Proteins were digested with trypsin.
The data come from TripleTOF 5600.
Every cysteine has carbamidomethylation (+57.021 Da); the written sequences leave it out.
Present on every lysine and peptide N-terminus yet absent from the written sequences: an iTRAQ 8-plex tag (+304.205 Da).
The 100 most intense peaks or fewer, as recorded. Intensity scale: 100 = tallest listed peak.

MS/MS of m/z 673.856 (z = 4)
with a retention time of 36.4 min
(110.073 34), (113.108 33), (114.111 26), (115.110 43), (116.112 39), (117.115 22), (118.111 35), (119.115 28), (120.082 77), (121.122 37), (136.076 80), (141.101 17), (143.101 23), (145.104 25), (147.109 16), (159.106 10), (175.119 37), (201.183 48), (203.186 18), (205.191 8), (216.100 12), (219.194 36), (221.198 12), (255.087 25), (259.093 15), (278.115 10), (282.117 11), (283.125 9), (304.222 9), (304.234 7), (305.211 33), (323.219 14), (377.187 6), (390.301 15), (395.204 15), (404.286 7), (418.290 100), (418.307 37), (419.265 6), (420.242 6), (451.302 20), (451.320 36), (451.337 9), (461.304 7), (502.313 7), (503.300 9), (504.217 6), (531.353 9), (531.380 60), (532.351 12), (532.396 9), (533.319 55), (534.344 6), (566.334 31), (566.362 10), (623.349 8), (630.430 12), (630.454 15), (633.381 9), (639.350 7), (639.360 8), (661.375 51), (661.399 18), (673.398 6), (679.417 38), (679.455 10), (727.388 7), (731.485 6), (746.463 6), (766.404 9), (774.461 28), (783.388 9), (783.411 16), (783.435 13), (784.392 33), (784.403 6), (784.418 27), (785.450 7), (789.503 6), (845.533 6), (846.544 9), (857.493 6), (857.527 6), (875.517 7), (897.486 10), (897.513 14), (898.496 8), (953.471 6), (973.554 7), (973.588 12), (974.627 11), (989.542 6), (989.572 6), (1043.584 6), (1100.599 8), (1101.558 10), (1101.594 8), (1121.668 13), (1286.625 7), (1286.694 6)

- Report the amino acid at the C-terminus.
  Lysine (K)

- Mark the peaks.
  418.290 b1, 136.076 Y immonium, 533.319 b2, 661.375 b3, 115.110 reporter ion, 116.112 reporter ion, 679.417 y3, 121.122 reporter ion, 451.320 y1, 118.111 reporter ion, 113.108 reporter ion, 305.211 cleaved tag, 566.334 y2, 774.461 b4, 119.115 reporter ion, 114.111 reporter ion, 117.115 reporter ion, 661.399 y3-H2O, 390.301 a1, 633.381 a3, 875.517 b5, 989.542 b6, 746.463 a4, 857.493 b5-H2O

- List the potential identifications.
  IDQLTNTNGYNVNYVLDK
Confidence: 0.99
Runners-up: -

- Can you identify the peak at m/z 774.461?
  mz=774.461; ion=b4; description=the first 4 residues (IDQL), charge 1+